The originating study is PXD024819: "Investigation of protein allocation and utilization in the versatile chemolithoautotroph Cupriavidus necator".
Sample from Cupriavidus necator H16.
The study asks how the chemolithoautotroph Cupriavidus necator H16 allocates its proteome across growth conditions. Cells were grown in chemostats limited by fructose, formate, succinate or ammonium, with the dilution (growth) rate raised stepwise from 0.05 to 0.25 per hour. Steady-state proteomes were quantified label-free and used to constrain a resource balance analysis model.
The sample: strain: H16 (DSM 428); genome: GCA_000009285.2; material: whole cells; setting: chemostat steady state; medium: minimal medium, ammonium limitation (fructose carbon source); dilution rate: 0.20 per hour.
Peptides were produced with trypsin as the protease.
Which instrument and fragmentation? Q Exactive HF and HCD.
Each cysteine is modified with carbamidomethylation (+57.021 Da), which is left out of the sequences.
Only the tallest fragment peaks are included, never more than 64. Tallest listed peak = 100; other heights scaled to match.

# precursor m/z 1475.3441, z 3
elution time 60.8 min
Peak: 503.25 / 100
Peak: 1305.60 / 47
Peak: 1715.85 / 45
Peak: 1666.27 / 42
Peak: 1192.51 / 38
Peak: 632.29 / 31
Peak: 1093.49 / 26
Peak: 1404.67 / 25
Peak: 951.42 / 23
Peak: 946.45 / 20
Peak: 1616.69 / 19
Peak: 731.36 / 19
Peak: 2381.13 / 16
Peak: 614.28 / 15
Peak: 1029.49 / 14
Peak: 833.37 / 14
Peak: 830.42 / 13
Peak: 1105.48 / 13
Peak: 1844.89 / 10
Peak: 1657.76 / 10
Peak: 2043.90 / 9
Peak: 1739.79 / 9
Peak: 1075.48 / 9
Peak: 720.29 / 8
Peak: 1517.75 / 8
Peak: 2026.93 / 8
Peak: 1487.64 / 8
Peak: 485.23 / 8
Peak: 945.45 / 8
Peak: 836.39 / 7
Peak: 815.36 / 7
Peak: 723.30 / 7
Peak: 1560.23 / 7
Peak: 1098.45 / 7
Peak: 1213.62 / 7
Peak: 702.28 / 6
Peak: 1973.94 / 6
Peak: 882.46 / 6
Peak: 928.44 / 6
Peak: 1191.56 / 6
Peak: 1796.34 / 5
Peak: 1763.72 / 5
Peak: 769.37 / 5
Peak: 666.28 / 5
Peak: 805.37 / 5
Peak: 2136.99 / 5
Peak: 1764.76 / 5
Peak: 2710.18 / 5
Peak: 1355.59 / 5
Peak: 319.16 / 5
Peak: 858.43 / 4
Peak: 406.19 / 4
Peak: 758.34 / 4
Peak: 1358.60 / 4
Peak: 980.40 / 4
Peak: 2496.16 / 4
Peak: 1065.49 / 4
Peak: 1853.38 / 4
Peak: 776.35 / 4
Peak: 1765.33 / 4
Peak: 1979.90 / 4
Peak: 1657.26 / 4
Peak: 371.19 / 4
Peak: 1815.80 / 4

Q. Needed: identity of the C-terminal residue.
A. K, lysine.

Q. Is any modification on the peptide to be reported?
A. Yes, the peptide has oxidation on M7 and oxidation on M10.

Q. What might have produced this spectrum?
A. GIEASDM(ox)LLM(ox)PDSNTAHIDPFYEEPTLVLSCDVVEPSDGK 99%

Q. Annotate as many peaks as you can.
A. y(3) = 319.16; b(4) = 371.19; y(4) = 406.19; y(5)-H2O = 485.23; y(5) = 503.25; y(6)-H2O = 614.28; y(6) = 632.29; internal PFYEE = 666.28; b(7)-H2O = 702.28; b(7) = 720.29; y(7) = 731.36; b(8)-CH4SO = 769.37; a(8) = 805.37; b(8)-H2O = 815.36; y(8) = 830.42; b(8) = 833.37; y(16)(2+) = 858.43; b(9)-CH4SO = 882.46; b(9)-H2O = 928.44; y(9) = 945.45; b(9) = 946.45; b(10)-CH4SO = 1029.49; a(10) = 1065.49; b(10)-H2O = 1075.48; b(10) = 1093.49; y(10) = 1105.48; y(11) = 1192.51; y(12) = 1305.60; y(13) = 1404.67; y(14) = 1517.75; b(28)(2+) = 1560.23; y(30)-H2O(2+) = 1657.26; y(30)-NH3(2+) = 1657.76; y(30)(2+) = 1666.27; y(16) = 1715.85; y(31)(2+) = 1739.79; y(32)(2+) = 1796.34; y(17) = 1844.89; y(18) = 1973.94; b(19)-CH4SO = 1979.90; b(19) = 2043.90; y(19) = 2136.99; y(21) = 2381.13; y(22) = 2496.16

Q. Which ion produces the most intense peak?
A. Peak at m/z 503.25, assigned y(5): the last 5 residues (PSDGK), charge 1+.

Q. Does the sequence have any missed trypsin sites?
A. It has none.